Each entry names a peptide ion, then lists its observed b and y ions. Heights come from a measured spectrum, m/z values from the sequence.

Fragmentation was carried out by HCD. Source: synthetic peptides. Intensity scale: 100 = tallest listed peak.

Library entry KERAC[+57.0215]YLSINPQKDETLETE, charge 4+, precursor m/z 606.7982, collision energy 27
148.060;73 y1,249.108;100 y2,323.160;1 b5 2+,378.151;3 y3,404.692;2 b6 2+,444.896;1 b11 3+,
461.234;18 b7 2+,491.235;1 y4,504.750;20 b8 2+,561.292;30 b9 2+,568.623;2 b14 3+,595.283;7 y10 2+,
611.637;7 b15 3+,618.314;62 b10 2+,645.314;19 b5,666.840;4 b11 2+,683.014;11 b17 3+,726.028;12 b18 3+,
730.869;10 b12 2+,759.711;3 b19 3+,794.917;2 b13 2+,808.377;2 b6,852.430;4 b14 2+,916.952;7 b15 2+,
921.461;4 b7,964.447;2 y8,967.475;22 b16 2+,1008.493;4 b8,1024.017;13 b17 2+,1088.539;2 b18 2+,
1121.577;4 b9,1235.620;4 b10

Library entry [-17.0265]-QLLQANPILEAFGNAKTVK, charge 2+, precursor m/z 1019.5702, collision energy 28
147.113;15 y1,225.123;1 b2,246.181;8 y2,338.207;44 b3,347.229;22 y3,466.266;100 b4,
468.269;6 y9 2+,475.324;9 y4,537.303;77 b5,546.361;7 y5,651.346;44 b6,660.404;5 y6,
694.401;19 y13 2+,717.425;21 y7,748.399;10 b7,751.422;9 y14 2+,786.941;5 y15 2+,846.459;2 b16 2+,
850.970;3 y16 2+,861.483;11 b8,864.494;18 y8,935.531;23 y9,974.567;4 b9,1064.573;24 y10,
1103.609;2 b10,1174.647;1 b11,1177.658;19 y11,1290.742;3 y12,1387.794;42 y13,1501.837;7 y14,
1572.874;4 y15

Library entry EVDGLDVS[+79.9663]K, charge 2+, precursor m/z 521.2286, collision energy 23
147.113;16 y1,229.118;33 b2,314.111;23 y2,401.167;8 b4,407.173;26 y7 2+,413.180;10 y3,
528.207;99 y4,641.291;18 y5,698.312;47 y6,813.339;100 y7

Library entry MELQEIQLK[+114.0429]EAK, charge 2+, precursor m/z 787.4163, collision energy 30
147.113;34 y1,218.150;12 y2,261.090;100 b2,347.193;12 y3,374.174;28 b3,502.233;12 b4,
589.330;36 y4,600.833;6 y9 2+,631.276;19 b5,657.375;18 y10 2+,702.414;38 y5,744.360;6 b6,
830.473;80 y6,872.418;4 b7,943.557;54 y7,985.502;3 b8,1072.600;69 y8,1200.658;31 y9,
1313.742;19 y10

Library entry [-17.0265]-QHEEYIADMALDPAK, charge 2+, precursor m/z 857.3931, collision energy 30
147.113;12 y1,218.150;7 y2,249.098;64 b2,315.203;95 y3,378.141;57 b3,430.230;21 y4,
507.183;100 b4,543.314;7 y5,614.351;13 y6,670.247;84 b5,745.391;18 y7,783.331;25 b6,
784.340;6 b14 2+,854.368;10 b7,860.418;24 y8,931.455;72 y9,969.395;21 b8,1044.539;44 y10,
1100.435;5 b9,1171.472;9 b10,1207.603;29 y11,1284.557;2 b11,1336.645;15 y12,1399.583;7 b12,
1465.688;11 y13

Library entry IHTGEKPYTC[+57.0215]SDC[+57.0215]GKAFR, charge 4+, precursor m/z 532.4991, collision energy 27
175.119;4 y1,251.150;34 b2,261.163;1 y4 2+,289.674;1 y5 2+,322.187;2 y2,352.198;5 b3,
369.689;13 y6 2+,393.224;10 y3,409.219;2 b4,427.203;1 y7 2+,463.740;1 b8 2+,470.719;1 y8 2+,
487.880;10 y12 3+,514.264;1 b9 2+,521.319;3 y4,530.578;5 y13 3+,538.262;3 b5,550.734;6 y9 2+,
578.341;3 y5,592.599;11 y15 3+,601.258;7 y10 2+,626.282;100 y16 3+,666.357;2 b6,671.968;5 y17 3+,
682.790;6 y11 2+,695.309;4 b12 2+,731.316;19 y12 2+,738.372;2 y6,795.364;2 y13 2+,853.398;1 y7,
940.431;1 y8

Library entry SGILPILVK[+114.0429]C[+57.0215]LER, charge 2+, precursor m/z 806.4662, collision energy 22
175.119;6 y1,258.145;49 b3,304.162;7 y2,371.229;34 b4,417.246;2 y3,468.282;5 b5,
577.276;10 y4,581.366;9 b6,621.355;100 y9 2+,677.897;36 y10 2+,694.450;10 b7,734.439;2 y11 2+,
793.518;10 b8,819.414;21 y5,918.483;18 y6,1031.567;14 y7,1035.656;7 b9,1144.651;4 y8,
1241.703;89 y9,1308.771;4 b11,1354.787;4 y10,1437.813;3 b12

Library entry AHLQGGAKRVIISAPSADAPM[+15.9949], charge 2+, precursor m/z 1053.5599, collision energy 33
166.053;9 y1,209.103;27 b2,263.106;100 y2,322.187;17 b3,334.143;11 y3,450.246;4 b4,
507.267;1 b5,564.289;1 b6,566.341;1 b11 2+,622.883;2 b12 2+,635.326;2 b7,666.399;2 b13 2+,
701.917;6 b14 2+,704.292;9 y7,750.444;2 b15 2+,763.421;2 b8,775.329;2 y8,793.960;3 b16 2+,
829.478;4 b17 2+,886.992;28 b18 2+,919.522;2 b9,922.510;22 b19 2+,971.037;2 b20 2+,1018.590;2 b10,
1131.675;5 b11,1244.759;7 b12,1331.791;3 b13,1402.828;13 b14,1656.874;1 y17,1657.950;2 b17,
1772.977;14 b18,1844.014;7 b19